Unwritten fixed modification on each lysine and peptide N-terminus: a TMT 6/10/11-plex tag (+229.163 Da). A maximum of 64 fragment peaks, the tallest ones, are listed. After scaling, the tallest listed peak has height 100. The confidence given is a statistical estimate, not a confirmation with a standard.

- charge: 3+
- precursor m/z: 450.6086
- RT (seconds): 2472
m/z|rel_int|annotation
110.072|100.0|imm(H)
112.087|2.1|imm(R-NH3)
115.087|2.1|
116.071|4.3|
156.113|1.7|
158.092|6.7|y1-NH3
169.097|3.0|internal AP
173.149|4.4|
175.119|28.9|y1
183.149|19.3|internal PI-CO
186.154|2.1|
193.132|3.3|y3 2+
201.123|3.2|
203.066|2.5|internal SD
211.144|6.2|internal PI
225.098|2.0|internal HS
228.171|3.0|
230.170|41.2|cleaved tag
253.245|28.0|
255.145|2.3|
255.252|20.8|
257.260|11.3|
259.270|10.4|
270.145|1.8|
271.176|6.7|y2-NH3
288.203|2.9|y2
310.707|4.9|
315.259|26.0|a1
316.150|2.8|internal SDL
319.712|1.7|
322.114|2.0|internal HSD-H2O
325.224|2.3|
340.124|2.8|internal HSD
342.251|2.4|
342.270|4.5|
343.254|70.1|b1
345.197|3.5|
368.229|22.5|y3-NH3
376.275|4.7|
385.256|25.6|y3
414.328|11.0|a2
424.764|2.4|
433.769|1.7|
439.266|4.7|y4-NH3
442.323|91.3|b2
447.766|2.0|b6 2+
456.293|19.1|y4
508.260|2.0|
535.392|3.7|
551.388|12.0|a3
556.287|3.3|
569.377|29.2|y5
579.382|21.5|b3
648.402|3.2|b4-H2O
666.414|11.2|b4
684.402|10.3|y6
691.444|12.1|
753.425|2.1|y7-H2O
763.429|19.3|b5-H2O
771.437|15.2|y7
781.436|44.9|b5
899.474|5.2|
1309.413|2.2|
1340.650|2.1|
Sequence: IVHSDLAPIR 0.99
Chemical formula: C58[13C]4H105N16[15N]O16
Backbone bonds with an ion: 9 of 9
Protein match: phosphoribosylformylglycinamidine synthase (KIW84_070666, A0A9D4VG90)
Species: Pisum sativum

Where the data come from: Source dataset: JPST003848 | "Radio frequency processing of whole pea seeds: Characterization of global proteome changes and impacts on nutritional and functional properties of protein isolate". Species of origin: Lathyrus oleraceus subsp. oleraceus. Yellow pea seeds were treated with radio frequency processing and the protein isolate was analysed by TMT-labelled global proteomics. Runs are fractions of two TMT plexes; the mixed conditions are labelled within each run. Sample details: material: seed protein isolate. Proteins were subjected to digestion with trypsin. Instrument for these spectra: Q Exactive.